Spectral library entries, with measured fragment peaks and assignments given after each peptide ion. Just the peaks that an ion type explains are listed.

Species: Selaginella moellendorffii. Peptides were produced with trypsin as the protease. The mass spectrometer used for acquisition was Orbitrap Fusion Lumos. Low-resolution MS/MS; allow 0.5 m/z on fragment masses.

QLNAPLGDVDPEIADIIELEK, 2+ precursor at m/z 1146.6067
339.3	87	b3-NH3
792.7	124	b8-NH3
859.7	82	y7
891.6	202	b9-NH3
892.7	107	b9-NH3 13C
930.8	132	y8
933.9	685	y17++
969.5	213	y18++
1005.9	229	b10-H2O
1023.8	344	b10
1024.8	179	b10 13C
1025.9	212	y9-H2O
1269.9	999	y11
1271.0	632	y11 13C
1385.0	395	y12
1386.0	400	y12 13C
1416.9	86	b14-NH3
1484.1	338	y13
1485.2	168	y13 13C
1599.1	163	y14
1600.1	131	y14 13C
1656.2	251	y15
1657.2	285	y15 13C
1866.3	325	y17
1867.2	395	y17 13C
Probability: 99%

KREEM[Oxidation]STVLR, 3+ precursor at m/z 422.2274
175.1	119	y1
288.3	231	y2 or y5++
380.4	235	b6-H2O++
387.4	566	y3
389.5	365	b6++
416.6	999	precursor-H2O+++
488.4	226	y4
537.0	176	b9-H2O++
568.9	288	y9++
575.5	501	y5
576.6	81	y5 13C
Probability: 99%

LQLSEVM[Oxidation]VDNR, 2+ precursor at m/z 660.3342
289.3	78	y2
355.4	131	b3
404.3	99	y3
503.4	116	y4
553.4	107	b5-H2O
571.6	116	b5
650.7	769	y5
651.7	947	precursor-H2O++
749.5	339	y6
750.4	117	y6 13C
789.6	97	a7
817.6	122	b7
878.6	224	y7
879.6	98	y7 13C
916.7	175	b8
965.6	664	y8
966.6	343	y8 13C
1031.7	149	b9
1078.7	999	y9
1079.8	453	y9 13C
Probability: 99%